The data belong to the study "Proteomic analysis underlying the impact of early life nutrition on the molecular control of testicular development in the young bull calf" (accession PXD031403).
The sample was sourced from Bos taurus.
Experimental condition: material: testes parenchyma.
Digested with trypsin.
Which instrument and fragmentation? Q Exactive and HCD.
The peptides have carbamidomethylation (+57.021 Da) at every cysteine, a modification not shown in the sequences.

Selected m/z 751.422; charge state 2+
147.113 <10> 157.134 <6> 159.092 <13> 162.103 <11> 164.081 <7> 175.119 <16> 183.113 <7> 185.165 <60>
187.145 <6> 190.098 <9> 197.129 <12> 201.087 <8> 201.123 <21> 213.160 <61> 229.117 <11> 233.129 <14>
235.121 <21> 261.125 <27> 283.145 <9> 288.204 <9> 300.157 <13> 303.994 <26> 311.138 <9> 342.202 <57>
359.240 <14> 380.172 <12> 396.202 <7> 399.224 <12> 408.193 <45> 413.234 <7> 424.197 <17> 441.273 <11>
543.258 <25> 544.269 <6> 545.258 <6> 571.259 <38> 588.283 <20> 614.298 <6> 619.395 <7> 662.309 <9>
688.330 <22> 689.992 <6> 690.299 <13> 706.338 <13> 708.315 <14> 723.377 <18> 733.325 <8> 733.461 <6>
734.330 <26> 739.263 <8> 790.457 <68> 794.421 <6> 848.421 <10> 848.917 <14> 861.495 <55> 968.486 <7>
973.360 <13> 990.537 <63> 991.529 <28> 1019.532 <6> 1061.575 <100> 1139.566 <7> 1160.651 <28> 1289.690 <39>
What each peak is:
y1 175.119
a2 185.165
int(AE) 201.087
int(VE-CO) 201.123
b2 213.160
int(VE) 229.117
y2 288.204
int(EVA) 300.157
b3 342.202
y3 359.240
int(VEVA) 399.224
b4 441.273
y5 619.395
y7 790.457
y8 861.495
y9 990.537
y10 1061.575
y11 1160.651
y12 1289.690
ID: IVEVAEAGNFLALR 0.99
Modified residues: none; Formula: C68H112N18O20; Monoisotopic mass: 1500.8300 Da; Bond coverage: 10 of 13; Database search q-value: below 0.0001; Protein: A disintegrin and metalloproteinase with thrombospondin motifs 7 (ADAMTS7, F1N2M2); Neutral mass: 1500.829 Da; Stretches of unproven order: I1-V2, G8-N9, F10-L11